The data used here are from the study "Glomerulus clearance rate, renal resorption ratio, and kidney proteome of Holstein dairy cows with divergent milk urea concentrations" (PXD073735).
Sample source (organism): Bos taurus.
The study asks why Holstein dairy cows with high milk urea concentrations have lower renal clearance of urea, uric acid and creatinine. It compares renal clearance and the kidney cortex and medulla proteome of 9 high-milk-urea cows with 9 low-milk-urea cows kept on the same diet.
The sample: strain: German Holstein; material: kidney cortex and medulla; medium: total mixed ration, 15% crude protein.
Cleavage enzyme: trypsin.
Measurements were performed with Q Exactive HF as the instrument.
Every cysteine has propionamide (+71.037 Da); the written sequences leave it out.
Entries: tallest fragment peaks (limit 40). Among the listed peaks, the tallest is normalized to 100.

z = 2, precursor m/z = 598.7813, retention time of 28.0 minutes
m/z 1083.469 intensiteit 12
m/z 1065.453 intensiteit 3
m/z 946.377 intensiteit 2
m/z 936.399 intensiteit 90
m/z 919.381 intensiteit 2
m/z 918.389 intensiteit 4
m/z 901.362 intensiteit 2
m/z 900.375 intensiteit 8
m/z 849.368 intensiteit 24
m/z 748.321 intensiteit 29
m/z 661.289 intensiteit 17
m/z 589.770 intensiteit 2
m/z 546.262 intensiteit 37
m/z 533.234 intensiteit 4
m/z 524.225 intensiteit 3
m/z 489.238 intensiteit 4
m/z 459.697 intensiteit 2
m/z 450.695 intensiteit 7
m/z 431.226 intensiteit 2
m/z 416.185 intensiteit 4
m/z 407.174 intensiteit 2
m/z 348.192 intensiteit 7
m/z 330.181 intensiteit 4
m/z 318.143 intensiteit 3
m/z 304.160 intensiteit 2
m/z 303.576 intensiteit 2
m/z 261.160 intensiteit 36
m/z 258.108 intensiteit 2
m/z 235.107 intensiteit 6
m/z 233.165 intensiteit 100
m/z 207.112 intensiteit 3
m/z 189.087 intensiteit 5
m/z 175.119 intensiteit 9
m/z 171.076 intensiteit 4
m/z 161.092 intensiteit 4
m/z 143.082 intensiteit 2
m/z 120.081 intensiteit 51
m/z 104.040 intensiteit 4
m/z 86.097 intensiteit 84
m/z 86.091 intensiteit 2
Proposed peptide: IFSTSN(deam)GGQER (near certain)
Elemental formula: C49H77N15O20; Calculated monoisotopic mass: 1195.5469 Da; Bond coverage: 9 of 10; Source protein: Amine oxidase [flavin-containing] B (MAOB, P56560); Protein's organism: Bos taurus
Fragment annotation: 86.097 = imm L/I, 120.081 = imm F, 161.092 = ST-CO internal, 171.076 = ST-H2O internal, 175.119 = y1+, 189.087 = ST internal, 207.112 = FS-CO internal, 233.165 = a2+, 235.107 = FS internal, 258.108 = QE internal, 261.160 = b2+, 304.160 = y2+, 330.181 = b3-H2O+, 348.192 = b3+, 416.185 = y8-H2O++, 431.226 = b4-H2O+, 459.697 = y9-H2O++, 489.238 = y4+, 533.234 = y10-H2O++, 546.262 = y5+, 589.770 = parent-H2O++, 661.289 = y6+, 748.321 = y7+, 849.368 = y8+, 918.389 = y9-H2O+, 919.381 = y9-NH3+, 936.399 = y9+, 1065.453 = y10-H2O+, 1083.469 = y10+